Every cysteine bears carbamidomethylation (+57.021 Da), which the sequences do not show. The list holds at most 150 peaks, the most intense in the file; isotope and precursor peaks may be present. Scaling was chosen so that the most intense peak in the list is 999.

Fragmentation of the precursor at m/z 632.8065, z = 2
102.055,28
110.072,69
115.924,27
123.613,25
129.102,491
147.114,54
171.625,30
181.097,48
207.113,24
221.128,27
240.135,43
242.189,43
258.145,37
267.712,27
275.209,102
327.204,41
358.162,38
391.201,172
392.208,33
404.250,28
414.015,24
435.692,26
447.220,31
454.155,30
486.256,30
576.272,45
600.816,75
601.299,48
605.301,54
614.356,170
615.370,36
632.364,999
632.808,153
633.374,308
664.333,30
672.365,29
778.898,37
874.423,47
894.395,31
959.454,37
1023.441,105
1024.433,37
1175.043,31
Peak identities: y1 at 147.114 | y3 at 391.201 | y6 at 664.333 | y8 at 894.395 | y9 at 1023.441 | y10 2+ at 576.272 | b2 at 242.189 | b4 at 486.256 | b8 at 874.423 | y1-H2O at 129.102 | y3-CH4SO at 327.204 | precursor-CH4SO 2+ at 600.816 | Imm-E at 102.055
Proposed sequence: IKEDDSSVPM[+15.9949]K
Est. probability: 0.99
PTMs: oxidation on M10; Molecular formula: C52H89N13O21S; Calculated mass: 1263.6017 Da; Mass error: -2.5 ppm; Share of listed intensity explained: 31%; Neutral mass: 1263.598 Da; Residues whose order the peaks leave open: S6-V8, P9-M10

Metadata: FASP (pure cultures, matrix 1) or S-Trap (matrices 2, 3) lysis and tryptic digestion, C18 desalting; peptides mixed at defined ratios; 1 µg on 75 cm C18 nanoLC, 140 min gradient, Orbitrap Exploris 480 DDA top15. Protein cleavage by trypsin. Which instrument and fragmentation? Orbitrap Exploris 480 and HCD.